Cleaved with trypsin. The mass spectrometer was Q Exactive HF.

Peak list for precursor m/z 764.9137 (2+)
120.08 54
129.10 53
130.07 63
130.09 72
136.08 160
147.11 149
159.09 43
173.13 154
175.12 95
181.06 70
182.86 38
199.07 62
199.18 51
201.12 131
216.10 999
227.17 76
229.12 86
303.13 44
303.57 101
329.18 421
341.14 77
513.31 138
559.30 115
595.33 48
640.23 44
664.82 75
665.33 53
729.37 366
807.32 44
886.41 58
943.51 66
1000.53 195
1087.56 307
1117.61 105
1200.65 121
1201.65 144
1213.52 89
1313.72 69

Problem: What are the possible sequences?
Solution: SQILSGTLPQDELK
Probability: 0.99

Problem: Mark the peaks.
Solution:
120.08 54 ?
129.10 53 y1-H2O
130.07 63 ?
130.09 72 y1-NH3
136.08 160 ?
147.11 149 y1
159.09 43 ?
173.13 154 int. LS-CO
175.12 95 ?
181.06 70 ?
182.86 38 ?
199.07 62 b2-NH3
199.18 51 int. IL-CO
201.12 131 int. LS
216.10 999 b2
227.17 76 int. IL
229.12 86 ?
303.13 44 ?
303.57 101 ?
329.18 421 b3
341.14 77 int. PQD
513.31 138 ?
559.30 115 ?
595.33 48 ?
640.23 44 ?
664.82 75 ?
665.33 53 ?
729.37 366 y6
807.32 44 ?
886.41 58 ?
943.51 66 y8
1000.53 195 y9
1087.56 307 y10
1117.61 105 ?
1200.65 121 y11
1201.65 144 y11 iso1
1213.52 89 ?
1313.72 69 y12

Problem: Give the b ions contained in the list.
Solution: b2 and b3.

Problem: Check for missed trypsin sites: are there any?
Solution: No site was missed.

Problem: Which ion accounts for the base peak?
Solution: The peak at m/z 216.10 is b2: the first 2 residues (SQ), charge 1+.

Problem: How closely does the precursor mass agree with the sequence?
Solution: The m/z calculates to 764.9145, so the error is -1.0 ppm.